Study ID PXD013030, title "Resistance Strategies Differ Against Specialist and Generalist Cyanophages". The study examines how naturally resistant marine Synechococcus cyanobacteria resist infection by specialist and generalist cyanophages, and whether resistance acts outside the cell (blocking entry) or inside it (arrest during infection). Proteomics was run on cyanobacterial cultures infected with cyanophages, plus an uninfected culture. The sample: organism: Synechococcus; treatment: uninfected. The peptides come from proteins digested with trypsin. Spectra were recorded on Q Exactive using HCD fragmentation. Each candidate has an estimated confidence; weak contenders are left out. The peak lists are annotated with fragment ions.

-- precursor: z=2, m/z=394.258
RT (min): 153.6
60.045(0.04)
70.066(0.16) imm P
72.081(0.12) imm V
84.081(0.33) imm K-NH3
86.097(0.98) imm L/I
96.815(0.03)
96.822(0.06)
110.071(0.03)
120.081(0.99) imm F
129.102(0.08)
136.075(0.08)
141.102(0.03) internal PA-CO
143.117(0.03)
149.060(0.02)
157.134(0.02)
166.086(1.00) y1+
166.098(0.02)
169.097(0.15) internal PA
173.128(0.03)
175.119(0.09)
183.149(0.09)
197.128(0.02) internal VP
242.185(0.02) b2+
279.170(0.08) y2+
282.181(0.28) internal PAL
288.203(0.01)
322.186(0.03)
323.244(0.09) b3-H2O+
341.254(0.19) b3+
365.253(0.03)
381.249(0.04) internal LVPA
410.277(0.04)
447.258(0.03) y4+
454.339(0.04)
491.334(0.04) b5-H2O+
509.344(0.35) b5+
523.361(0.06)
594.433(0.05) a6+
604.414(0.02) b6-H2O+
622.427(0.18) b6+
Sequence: KLVPALF (prob. 90%)
PTMs: none | Molecular formula: C40H66N8O8 | Calculated monoisotopic mass: 786.5004 Da | Intensity explained: 86%